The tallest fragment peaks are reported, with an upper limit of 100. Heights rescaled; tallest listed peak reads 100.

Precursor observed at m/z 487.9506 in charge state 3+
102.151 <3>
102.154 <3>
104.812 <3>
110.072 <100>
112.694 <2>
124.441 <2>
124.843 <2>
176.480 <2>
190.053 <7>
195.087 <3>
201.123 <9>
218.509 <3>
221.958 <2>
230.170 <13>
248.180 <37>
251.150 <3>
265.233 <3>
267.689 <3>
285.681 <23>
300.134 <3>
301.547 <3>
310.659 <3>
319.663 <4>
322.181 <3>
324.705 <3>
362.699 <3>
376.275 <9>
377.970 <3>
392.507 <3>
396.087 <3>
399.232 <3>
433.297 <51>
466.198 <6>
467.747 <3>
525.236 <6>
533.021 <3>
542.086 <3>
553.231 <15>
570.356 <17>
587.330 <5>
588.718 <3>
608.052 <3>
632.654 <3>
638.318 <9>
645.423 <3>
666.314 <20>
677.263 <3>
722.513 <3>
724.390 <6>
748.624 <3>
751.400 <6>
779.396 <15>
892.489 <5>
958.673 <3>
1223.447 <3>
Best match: [TMT6plex]-C[Methylthio]SSILLHGK[TMT6plex] (confident, 99%)
Formula: C58[13C]8H114N14[15N]2O16S2; Monoisotopic mass: 1460.8249 Da; Error: +3.4 ppm; Backbone bonds with an ion: 7 of 8; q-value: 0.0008; From protein: Sodium/potassium-transporting ATPase subunit alpha-1 (ATP1A1, Q9N0Z6); Protein's organism: Oryctolagus cuniculus; Neutral mass: 1460.830 Da; Residues whose order the peaks leave open: C1-S2
Peak annotations:
mz,ion
376.28,y1
433.30,y2
570.36,y3
285.68,y3(2+)
466.20,b2
553.23,b3
666.31,b4
779.40,b5
892.49,b6
525.24,a3
638.32,a4
751.40,a5
195.09,HG internal
201.12,SI internal
251.15,LH internal
110.07,immonium H
230.17,tag ion

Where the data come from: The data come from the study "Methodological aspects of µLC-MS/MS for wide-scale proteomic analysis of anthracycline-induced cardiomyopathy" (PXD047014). Biological source: Oryctolagus cuniculus. Conditions of this sample: strain: New Zealand White; material: left ventricular myocardium; tmt channels: daunorubicin-treated and saline control, 3 animals each. enzyme=trypsin. MS/MS on Q Exactive, fragmentation by HCD.